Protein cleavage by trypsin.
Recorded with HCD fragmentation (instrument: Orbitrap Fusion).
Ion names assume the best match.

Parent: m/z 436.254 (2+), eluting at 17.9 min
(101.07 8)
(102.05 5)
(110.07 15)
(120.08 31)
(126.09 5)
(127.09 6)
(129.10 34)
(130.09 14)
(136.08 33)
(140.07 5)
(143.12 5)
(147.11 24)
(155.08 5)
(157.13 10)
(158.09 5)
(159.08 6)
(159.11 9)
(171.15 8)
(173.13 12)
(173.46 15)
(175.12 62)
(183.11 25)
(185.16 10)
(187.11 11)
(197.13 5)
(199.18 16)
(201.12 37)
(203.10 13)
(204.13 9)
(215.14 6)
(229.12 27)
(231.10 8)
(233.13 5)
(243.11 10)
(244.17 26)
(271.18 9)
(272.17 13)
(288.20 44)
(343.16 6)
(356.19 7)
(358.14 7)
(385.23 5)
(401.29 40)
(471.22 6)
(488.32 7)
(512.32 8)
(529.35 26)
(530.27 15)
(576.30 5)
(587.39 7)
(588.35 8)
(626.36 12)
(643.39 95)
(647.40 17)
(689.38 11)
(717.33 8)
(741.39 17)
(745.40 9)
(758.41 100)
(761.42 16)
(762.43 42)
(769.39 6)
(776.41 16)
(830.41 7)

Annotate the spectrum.
Imm-Q 101.07
y(1)-NH3 158.09
y(1) 175.12
a(2) 201.12
b(2) 229.12
internal NQ 243.11
y(2)-NH3 271.18
y(2) 288.20
b(3) 343.16
internal NQI 356.19
internal DNQ 358.14
y(3) 401.29
b(4) 471.22
y(4)-NH3 512.32
y(4) 529.35
y(5)-NH3 626.36
y(5) 643.39
y(6)-NH3 741.39
y(6) 758.41

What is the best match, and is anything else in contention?
IDNQILR
Chance of being right: 99%
Also possible: none found